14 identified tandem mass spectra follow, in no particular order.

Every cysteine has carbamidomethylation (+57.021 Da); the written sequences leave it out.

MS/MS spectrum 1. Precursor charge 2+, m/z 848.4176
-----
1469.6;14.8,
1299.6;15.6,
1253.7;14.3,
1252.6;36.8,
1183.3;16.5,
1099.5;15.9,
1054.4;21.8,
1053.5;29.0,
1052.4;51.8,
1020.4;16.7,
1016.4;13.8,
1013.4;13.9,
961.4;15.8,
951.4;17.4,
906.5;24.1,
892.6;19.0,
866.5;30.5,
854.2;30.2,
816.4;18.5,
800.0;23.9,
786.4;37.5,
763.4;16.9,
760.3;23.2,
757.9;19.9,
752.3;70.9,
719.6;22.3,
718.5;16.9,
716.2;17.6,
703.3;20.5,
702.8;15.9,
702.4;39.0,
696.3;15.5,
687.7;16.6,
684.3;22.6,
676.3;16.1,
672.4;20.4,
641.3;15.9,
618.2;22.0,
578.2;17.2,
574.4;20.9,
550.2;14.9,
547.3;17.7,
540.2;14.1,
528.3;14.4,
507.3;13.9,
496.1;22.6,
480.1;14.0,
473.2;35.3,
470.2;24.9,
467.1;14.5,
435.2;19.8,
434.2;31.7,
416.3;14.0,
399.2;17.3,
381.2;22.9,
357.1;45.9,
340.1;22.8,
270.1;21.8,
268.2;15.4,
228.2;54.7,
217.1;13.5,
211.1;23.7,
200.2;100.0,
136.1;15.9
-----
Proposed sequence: NLESSLTTSSEITDAK - 0.99
Organism: Trichodesmium erythraeum; Residues whose order the peaks leave open: N1-L2, S5-L6, T8-S9, T13-K16
Labelled peaks: a2 = 200.2; b2-NH3 = 211.1; b2 = 228.2; b3-NH3 = 340.1; b3 = 357.1; a4 or y4-H2O = 416.3; y4 = 434.2; y5 = 547.3; y6 = 676.3; y7 = 763.4; y9 = 951.4; b10 = 1020.4; y10 = 1052.4; y10 iso1 = 1053.5; y12 = 1252.6; y12 iso1 = 1253.7

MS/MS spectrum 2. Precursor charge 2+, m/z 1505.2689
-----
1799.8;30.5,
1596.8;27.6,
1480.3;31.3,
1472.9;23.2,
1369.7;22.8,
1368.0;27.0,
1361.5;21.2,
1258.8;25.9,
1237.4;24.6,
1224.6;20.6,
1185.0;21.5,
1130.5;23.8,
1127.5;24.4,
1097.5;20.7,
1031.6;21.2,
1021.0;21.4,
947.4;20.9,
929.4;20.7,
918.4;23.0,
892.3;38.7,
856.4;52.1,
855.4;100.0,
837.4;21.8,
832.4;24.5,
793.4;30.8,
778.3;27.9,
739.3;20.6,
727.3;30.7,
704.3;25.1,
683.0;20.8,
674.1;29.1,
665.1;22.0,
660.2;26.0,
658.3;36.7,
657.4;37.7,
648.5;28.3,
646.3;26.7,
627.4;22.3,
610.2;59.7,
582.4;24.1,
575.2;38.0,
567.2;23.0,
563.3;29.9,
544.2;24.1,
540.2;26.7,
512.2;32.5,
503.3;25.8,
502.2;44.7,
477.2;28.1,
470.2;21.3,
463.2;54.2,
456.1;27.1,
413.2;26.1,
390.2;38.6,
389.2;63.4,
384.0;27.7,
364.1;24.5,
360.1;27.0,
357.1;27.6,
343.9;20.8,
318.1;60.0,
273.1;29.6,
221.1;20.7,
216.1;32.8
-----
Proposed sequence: GFIAIDQSQSYTLTDLCLKPTTYFVK - 0.90
Organism: Trichodesmium erythraeum; Residues whose order the peaks leave open: G1-I3, D6-S8, Q9-Y11, T12-L13, T14-D15, L16-K19, P20-T21, T22-K26
Labelled peaks: b3 = 318.1; b4 = 389.2; b5 = 502.2; y5 = 657.4; b7-H2O = 727.3; y13++ = 793.4; b8 = 832.4; y7-H2O = 837.4; y7 = 855.4; y7 iso1 = 856.4; y11 = 1369.7; y15 = 1799.8

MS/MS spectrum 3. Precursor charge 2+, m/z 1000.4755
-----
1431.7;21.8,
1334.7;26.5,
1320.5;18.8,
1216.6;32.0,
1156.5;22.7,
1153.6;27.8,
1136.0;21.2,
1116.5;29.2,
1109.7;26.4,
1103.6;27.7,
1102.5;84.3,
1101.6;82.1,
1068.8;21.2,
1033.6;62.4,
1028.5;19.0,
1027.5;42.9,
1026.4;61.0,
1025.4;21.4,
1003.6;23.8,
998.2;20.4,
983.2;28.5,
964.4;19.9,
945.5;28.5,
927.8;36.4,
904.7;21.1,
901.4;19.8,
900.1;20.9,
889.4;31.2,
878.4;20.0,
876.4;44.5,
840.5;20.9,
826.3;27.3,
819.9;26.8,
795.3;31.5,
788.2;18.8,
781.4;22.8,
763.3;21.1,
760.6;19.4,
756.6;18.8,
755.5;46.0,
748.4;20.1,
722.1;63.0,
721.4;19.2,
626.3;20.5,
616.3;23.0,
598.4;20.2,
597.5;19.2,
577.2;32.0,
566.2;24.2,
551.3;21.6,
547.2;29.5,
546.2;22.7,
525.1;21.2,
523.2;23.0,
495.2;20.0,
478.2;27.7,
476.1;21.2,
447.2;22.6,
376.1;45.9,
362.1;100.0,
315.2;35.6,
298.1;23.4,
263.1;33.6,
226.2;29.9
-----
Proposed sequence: VM(ox)DLFYNPQNQGTITDK - 0.90
Residues whose order the peaks leave open: V1-D3, F5-N7, P8-Q9, N10-G12, I14-K17
Labelled peaks: b3 = 362.1; a4 = 447.2; y4 = 476.1; y10++ = 551.3; y5 = 577.2; y6-H2O = 616.3; y13++ = 763.3; y14++ = 819.9; y8 = 876.4; y10 = 1101.6

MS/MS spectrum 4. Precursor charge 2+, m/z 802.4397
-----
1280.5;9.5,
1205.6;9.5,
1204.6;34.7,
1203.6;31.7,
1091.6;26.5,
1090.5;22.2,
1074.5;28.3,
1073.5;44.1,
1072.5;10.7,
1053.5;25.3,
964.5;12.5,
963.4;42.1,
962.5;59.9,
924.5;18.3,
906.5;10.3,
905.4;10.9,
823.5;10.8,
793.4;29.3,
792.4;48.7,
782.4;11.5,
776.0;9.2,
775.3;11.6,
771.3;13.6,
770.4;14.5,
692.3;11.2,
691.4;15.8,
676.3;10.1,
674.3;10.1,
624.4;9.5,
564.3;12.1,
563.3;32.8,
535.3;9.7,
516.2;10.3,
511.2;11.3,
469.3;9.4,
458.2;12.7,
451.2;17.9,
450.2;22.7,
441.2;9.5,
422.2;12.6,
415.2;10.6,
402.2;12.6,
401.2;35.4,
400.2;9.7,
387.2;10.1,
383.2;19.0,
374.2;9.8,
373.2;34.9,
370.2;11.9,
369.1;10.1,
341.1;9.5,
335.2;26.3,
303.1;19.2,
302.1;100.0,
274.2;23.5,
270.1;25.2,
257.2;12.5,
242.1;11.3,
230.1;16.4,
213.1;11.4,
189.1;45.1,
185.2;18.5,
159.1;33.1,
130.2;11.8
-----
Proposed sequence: MGLVIQGITQLDTSK - 0.99
Organism: Trichodesmium erythraeum; Residues whose order the peaks leave open: M1-G2, T13-K15
Labelled peaks: b2 = 189.1; a3 = 274.2; b3 = 302.1; y3 = 335.2; a4 = 373.2; b4-H2O = 383.2; b4 = 401.2; b4 iso1 = 402.2; y4 = 450.2; y5 = 563.3; y5 iso1 = 564.3; b6-H2O = 624.4; y6-NH3 = 674.3; y6 = 691.4; y7-NH3 = 775.3; y7 = 792.4; y8 = 905.4; y9 = 962.5; y9 iso1 = 963.4; y10-H2O = 1072.5; y10-NH3 = 1073.5; y10-NH3 iso1 = 1074.5; y10 = 1090.5; y11 = 1203.6

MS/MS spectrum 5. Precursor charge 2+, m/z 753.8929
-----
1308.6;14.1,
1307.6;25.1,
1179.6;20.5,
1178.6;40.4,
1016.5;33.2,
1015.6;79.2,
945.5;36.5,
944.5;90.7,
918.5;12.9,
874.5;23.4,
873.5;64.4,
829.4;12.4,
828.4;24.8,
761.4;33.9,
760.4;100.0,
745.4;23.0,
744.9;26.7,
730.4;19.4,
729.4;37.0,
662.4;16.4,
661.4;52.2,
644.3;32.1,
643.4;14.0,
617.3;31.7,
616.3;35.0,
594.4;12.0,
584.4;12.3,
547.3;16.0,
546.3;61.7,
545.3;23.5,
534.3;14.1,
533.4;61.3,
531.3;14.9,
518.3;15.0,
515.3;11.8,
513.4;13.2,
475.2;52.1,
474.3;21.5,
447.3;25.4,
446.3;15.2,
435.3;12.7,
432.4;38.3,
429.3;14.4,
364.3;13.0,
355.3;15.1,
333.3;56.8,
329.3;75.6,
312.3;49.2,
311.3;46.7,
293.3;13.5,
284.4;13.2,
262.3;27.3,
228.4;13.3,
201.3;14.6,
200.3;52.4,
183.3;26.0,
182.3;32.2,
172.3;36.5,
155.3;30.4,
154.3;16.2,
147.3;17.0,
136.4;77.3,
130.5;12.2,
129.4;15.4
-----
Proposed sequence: QAEYAALVQTVADK - 0.99
Organism: Trichodesmium erythraeum; Residues whose order the peaks leave open: Q1-A2
Labelled peaks: immonium Y = 136.4; y1 = 147.3; a2 = 172.3; b2 = 200.3; y2 = 262.3; b3-H2O = 311.3; b3 = 329.3; y3 = 333.3; y4 = 432.4; b4-H2O = 474.3; b4-NH3 = 475.2; y5-H2O = 515.3; y5 = 533.4; y5 iso1 = 534.3; b5-H2O = 545.3; b5-NH3 = 546.3; b5-NH3 iso1 = 547.3; b6-H2O = 616.3; y6-H2O = 643.4; y6 = 661.4; y6 iso1 = 662.4; b7-H2O = 729.4; precursor-H2O++ = 744.9; y7 = 760.4; y7 iso1 = 761.4; b8-H2O = 828.4; y8 = 873.5; y8 iso1 = 874.5; y9 = 944.5; y9 iso1 = 945.5; y10 = 1015.6; y10 iso1 = 1016.5; y11 = 1178.6; y11 iso1 = 1179.6; y12 = 1307.6; y12 iso1 = 1308.6

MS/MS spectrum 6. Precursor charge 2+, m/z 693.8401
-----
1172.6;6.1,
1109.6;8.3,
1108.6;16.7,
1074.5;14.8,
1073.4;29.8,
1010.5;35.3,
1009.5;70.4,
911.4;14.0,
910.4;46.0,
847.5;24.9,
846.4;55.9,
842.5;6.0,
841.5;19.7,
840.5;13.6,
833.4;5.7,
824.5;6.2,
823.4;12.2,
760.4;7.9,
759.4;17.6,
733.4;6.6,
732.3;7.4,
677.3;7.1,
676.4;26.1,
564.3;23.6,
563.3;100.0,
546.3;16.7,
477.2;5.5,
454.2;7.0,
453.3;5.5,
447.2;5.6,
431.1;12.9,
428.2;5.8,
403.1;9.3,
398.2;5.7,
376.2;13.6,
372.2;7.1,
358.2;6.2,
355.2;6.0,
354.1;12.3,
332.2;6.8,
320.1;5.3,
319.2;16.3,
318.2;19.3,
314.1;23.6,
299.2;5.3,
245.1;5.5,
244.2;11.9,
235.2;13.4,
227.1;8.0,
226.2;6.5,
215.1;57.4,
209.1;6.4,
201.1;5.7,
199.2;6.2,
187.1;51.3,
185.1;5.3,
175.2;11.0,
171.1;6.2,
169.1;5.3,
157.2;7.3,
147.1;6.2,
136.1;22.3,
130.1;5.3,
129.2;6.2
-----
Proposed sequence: DVVYSM(ox)LPFSGR - 0.99
Organism: Trichodesmium erythraeum; Residues whose order the peaks leave open: D1-V2, P8-F9, S10-G11
Labelled peaks: immonium Y = 136.1; y1-H2O = 157.2; y1 = 175.2; a2 = 187.1; b2 = 215.1; b3 = 314.1; y3 = 319.2; b4 = 477.2; b5-H2O or y5-NH3 = 546.3; y5 = 563.3; b5 = 564.3; y6 = 676.4; y6 iso1 = 677.3; y7 = 823.4; y8 = 910.4; y8 iso1 = 911.4; y9 = 1073.4; y9 iso1 = 1074.5; y10 = 1172.6

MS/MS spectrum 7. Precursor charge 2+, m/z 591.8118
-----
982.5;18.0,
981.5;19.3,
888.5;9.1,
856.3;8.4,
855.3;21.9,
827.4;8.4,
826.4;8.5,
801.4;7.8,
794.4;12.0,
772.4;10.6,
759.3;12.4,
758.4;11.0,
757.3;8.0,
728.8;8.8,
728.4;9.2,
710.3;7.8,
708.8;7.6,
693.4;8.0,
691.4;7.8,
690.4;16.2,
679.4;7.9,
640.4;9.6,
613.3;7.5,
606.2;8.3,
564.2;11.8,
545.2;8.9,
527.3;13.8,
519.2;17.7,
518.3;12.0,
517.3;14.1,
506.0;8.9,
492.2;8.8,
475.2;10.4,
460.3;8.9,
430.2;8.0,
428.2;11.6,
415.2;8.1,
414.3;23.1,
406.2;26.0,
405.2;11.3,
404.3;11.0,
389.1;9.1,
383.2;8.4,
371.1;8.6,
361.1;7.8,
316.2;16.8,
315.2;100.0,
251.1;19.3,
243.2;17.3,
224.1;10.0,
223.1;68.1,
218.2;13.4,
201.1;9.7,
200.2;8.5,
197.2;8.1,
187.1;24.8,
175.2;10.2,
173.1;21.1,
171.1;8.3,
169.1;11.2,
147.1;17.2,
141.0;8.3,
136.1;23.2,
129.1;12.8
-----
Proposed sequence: SYNQYLVPAK - 0.99
Organism: Trichodesmium erythraeum; Residues whose order the peaks leave open: S1-Y2, N3-Q4
Labelled peaks: y1-H2O = 129.1; immonium Y = 136.1; y1 = 147.1; y2-NH3 = 201.1; y2 = 218.2; a2 = 223.1; b2 = 251.1; y3 = 315.2; y4 = 414.3; y4 iso1 = 415.2; b4-H2O = 475.2; y5 = 527.3; y6 = 690.4; y6 iso1 = 691.4; y7-NH3 = 801.4

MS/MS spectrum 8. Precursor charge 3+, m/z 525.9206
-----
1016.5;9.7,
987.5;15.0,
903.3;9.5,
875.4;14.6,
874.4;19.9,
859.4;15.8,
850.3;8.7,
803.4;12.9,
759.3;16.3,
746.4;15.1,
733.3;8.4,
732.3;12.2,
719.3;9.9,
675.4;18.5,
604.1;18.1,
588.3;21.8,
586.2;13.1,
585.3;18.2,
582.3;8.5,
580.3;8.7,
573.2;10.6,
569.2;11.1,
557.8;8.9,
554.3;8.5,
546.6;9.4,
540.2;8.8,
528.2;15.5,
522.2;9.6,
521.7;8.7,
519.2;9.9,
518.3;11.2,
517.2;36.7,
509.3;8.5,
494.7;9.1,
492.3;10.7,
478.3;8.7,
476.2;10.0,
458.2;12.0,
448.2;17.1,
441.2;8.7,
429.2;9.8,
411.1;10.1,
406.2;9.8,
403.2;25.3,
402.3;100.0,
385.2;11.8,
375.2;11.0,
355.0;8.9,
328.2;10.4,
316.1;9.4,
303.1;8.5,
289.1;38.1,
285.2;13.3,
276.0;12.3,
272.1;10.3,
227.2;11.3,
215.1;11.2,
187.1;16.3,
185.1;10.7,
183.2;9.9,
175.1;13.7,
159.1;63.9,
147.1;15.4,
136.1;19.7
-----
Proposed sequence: TCDVILAAFHDGEK - 0.99
Organism: Trichodesmium erythraeum; Residues whose order the peaks leave open: T1-V4, D11-G12
Labelled peaks: y1 = 147.1; y2 = 276.0; y7++ = 402.3; y4 = 448.2; b4-H2O = 458.2; b4 = 476.2; y5 = 585.3; y6 = 732.3; y7 = 803.4; y8 = 874.4; y9 = 987.5

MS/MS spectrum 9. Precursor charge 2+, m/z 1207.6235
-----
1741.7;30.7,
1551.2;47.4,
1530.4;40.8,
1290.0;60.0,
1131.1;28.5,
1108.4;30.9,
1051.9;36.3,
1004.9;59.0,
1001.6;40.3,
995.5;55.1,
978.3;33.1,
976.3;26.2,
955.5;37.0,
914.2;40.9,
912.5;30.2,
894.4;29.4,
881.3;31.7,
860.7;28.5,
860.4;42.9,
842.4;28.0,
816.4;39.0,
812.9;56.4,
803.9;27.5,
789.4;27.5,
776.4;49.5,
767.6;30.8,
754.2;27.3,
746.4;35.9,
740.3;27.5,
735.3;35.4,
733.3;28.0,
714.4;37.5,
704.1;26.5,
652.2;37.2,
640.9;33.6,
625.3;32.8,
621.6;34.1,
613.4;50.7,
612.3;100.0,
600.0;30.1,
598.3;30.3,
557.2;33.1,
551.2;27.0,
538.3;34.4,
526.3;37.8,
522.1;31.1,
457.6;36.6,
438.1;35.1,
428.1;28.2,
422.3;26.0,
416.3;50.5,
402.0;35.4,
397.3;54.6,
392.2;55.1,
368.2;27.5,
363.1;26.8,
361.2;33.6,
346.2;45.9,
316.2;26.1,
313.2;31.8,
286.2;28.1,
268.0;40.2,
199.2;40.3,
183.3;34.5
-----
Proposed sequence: VVSLDEM(ox)PNTEDILETPVVVAK - 0.90
Organism: Trichodesmium erythraeum; Residues whose order the peaks leave open: L4-M7, P8-I13, E15-T16, P17-V18, V19-K22
Labelled peaks: b2 = 199.2; b3 = 286.2; y4 = 416.3; y6 = 612.3; y6 iso1 = 613.4; b6-H2O = 625.3; y15-H2O++ = 803.9; y15++ = 812.9; y8 = 842.4; y9 = 955.5

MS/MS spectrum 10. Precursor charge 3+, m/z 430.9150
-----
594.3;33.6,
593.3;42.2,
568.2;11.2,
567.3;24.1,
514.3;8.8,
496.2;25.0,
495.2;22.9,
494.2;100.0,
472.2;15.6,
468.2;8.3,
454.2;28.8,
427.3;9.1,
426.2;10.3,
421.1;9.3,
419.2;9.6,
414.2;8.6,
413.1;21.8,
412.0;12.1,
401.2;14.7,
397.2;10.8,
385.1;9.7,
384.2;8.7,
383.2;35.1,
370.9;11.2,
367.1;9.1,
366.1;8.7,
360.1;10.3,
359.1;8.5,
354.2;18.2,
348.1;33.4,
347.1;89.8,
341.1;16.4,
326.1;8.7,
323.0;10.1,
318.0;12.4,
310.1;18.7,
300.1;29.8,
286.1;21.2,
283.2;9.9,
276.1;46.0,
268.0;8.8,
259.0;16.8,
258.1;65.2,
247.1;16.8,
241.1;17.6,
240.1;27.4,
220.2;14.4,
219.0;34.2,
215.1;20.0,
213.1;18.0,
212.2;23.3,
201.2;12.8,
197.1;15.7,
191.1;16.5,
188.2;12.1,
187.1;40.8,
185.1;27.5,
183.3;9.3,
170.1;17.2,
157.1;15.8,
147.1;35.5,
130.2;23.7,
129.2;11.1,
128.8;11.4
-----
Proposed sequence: LTLADALVFAEK - 0.99
Organism: Trichodesmium erythraeum; Residues whose order the peaks leave open: L1-T2, L3-D5, A6-L7
Labelled peaks: y1 = 147.1; a2 = 187.1; b2-H2O = 197.1; b2 = 215.1; y2 = 276.1; y3 = 347.1; y4 = 494.2; y4 iso1 = 495.2; b5-H2O = 496.2; b5 = 514.3; y5 = 593.3

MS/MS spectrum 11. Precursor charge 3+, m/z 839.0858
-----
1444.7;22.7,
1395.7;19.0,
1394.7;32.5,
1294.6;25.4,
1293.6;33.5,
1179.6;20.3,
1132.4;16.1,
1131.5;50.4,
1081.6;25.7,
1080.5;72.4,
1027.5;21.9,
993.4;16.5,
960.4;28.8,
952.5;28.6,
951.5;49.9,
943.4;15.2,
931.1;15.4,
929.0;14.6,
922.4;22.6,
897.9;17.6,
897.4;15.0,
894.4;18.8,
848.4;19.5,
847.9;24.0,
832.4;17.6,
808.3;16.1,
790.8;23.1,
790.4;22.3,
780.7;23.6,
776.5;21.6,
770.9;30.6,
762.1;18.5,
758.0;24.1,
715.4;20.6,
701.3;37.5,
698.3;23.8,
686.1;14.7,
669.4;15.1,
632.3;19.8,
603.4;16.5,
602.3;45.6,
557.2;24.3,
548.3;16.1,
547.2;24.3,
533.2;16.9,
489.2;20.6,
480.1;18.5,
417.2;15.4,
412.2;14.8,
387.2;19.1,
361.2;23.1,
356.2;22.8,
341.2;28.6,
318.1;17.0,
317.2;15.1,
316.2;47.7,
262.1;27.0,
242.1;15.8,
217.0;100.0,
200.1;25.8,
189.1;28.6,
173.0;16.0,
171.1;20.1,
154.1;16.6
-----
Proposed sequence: SEVFSTAVDGQTNVEIHVLQGER - 0.99
Organism: Trichodesmium erythraeum; Residues whose order the peaks leave open: S1-E2, S5-A7, I16-H17, G21-R23
Labelled peaks: a2 = 189.1; b2 = 217.0; b3 = 316.2; y3 = 361.2; y4 = 489.2; y5 = 602.3; y5 iso1 = 603.4; y12++ = 698.3; y6 = 701.3; y13++ = 762.1; y14++ = 790.8; y15++ = 847.9; y16++ = 897.9; y8 = 951.5; y8 iso1 = 952.5; b10 = 993.4; y19++ = 1027.5; y9 = 1080.5; y9 iso1 = 1081.6; y10 = 1179.6; y11 = 1293.6; y11 iso1 = 1294.6; y12 = 1394.7; y12 iso1 = 1395.7

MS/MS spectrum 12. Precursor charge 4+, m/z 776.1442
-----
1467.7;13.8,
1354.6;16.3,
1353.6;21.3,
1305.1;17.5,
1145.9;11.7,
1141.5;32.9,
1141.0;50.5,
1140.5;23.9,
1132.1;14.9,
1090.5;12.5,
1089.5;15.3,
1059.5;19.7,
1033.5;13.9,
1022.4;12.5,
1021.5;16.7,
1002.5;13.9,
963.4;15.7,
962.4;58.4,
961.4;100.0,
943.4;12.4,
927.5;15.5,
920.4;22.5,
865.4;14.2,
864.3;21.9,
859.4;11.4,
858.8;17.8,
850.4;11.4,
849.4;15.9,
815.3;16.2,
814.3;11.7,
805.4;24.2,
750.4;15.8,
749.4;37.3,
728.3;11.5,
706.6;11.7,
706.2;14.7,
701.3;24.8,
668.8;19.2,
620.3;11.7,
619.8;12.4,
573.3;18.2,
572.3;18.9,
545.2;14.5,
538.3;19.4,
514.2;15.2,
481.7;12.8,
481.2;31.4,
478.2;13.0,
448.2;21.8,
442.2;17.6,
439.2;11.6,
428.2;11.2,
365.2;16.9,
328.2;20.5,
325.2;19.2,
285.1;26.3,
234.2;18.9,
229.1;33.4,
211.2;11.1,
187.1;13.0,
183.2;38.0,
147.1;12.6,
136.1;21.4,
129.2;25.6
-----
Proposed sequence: LGNPINNVYNNTAHLITYKPDGEDTLSK - 0.90
Organism: Trichodesmium erythraeum; Residues whose order the peaks leave open: L1-N3, P4-V8, N11-A13, H14-I16, T17-Y18, G22-D24, T25-L26
Labelled peaks: immonium Y = 136.1; y1 = 147.1; y2 = 234.2; b3 = 285.1; b4-NH3 = 365.2; y4 = 448.2; b5-NH3 = 478.2; y9++ = 481.2; y5-H2O or y10++ = 545.2; y19+++ = 706.6; y7 = 749.4; y7 iso1 = 750.4; b8-NH3 = 805.4; y15++ = 858.8; y8 = 864.3; y8 iso1 = 865.4; y9-H2O = 943.4; y9 = 961.4; y9 iso1 = 962.4; y18++ = 1002.5; y10 = 1089.5; y10 iso1 = 1090.5; y20++ = 1141.0; y12 = 1353.6; y12 iso1 = 1354.6

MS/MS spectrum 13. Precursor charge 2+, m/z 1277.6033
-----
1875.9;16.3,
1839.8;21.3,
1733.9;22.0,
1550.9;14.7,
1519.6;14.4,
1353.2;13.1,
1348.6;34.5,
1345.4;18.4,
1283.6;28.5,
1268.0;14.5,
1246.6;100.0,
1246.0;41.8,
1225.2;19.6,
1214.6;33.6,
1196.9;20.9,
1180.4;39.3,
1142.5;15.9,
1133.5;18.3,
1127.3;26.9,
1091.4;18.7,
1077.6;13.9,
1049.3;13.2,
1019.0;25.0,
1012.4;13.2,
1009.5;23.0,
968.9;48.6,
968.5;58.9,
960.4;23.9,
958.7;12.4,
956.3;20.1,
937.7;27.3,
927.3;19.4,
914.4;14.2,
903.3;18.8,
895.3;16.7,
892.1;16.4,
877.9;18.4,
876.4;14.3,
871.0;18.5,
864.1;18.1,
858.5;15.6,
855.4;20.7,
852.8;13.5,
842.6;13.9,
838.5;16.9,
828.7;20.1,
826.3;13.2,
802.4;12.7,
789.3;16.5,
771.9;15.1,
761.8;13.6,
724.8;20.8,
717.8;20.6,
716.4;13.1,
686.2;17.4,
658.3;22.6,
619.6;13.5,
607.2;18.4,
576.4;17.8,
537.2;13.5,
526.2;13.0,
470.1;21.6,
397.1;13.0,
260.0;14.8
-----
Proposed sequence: M(ox)VQEDPSFRVETDAESNETIIK - 0.90
Organism: Trichodesmium erythraeum; Residues whose order the peaks leave open: M1-D5, S7-R9, V10-D13, A14-I20, I21-K22
Labelled peaks: y2 = 260.0; b6 = 716.4; y13++ = 724.8; y17++ = 968.5; b13 = 1550.9; y15-H2O or b15-NH3 = 1733.9

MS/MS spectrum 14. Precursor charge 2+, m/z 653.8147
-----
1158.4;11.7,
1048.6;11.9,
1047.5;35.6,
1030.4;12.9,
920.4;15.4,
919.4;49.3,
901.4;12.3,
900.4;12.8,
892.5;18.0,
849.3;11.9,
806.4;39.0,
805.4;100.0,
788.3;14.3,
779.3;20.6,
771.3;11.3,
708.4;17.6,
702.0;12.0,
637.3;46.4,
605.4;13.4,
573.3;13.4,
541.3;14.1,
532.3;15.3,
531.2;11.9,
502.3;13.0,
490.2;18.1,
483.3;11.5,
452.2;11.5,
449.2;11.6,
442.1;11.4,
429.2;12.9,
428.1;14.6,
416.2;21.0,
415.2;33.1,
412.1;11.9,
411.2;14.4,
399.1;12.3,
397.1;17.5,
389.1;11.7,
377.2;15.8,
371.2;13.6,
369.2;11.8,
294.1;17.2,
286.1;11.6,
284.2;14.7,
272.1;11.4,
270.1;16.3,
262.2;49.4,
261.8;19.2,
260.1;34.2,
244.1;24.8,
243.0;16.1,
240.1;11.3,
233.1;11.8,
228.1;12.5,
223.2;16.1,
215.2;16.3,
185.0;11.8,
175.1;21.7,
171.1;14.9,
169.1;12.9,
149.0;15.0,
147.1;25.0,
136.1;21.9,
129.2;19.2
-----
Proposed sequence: MQQNPAFLDSR - 0.99
Organism: Trichodesmium erythraeum; Residues whose order the peaks leave open: M1-Q2
Labelled peaks: y1 = 175.1; b2-NH3 = 243.0; y2-H2O = 244.1; b2 = 260.1; y2 = 262.2; b3-NH3 = 371.2; y3 = 377.2; y4 = 490.2; b4 = 502.3; y5 = 637.3; y6 = 708.4; y7-NH3 = 788.3; y7 = 805.4; y7 iso1 = 806.4; y8 = 919.4; y8 iso1 = 920.4; y9 = 1047.5; y9 iso1 = 1048.6

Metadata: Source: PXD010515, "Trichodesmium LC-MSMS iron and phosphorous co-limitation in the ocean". The sample was prepared from Trichodesmium erythraeum IMS101. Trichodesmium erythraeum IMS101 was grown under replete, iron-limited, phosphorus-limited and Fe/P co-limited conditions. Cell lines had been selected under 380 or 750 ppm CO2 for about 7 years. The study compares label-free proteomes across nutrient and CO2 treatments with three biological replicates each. Experimental condition: strain: IMS101. Proteolysis was carried out with trypsin. Acquisition instrument: Orbitrap Fusion. Fragment masses are of low resolution, good to about 0.5 m/z.